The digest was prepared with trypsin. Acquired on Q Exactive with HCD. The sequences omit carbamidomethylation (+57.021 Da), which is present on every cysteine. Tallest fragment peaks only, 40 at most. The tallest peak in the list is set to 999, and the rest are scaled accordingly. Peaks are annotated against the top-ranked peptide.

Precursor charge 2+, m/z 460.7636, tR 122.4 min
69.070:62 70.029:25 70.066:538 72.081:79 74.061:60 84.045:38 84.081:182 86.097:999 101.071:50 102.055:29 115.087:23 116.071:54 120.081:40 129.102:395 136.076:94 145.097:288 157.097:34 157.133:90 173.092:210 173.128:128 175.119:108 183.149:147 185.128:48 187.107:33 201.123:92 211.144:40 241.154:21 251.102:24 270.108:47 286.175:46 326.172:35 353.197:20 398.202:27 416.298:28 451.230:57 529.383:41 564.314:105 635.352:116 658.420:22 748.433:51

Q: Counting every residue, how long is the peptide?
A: A total of 8 residues.

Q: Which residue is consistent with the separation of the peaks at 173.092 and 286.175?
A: Taking the difference yields 113.083, in agreement with leucine or isoleucine (L/I), residue mass 113.084.

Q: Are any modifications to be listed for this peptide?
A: No, none.

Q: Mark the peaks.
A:
175.119: y1
451.230: y3
564.314: y4
635.352: y5
748.433: y6
173.092: b2
286.175: b3
74.061: a1
145.097: a2
157.133: int AL-CO
185.128: int AL
84.045: immonium E-H2O
86.097: immonium L/I
102.055: immonium E
120.081: immonium F

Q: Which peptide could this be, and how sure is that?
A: TALALFER
Match confidence: 99%
Alternatives: nothing close

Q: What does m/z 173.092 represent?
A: m/z 173.092, ion b2, the first 2 residues (TA), charge 1+.

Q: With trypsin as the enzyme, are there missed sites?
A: No.

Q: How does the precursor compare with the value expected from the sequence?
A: The error is -0.1 ppm relative to the theoretical m/z of 460.7636.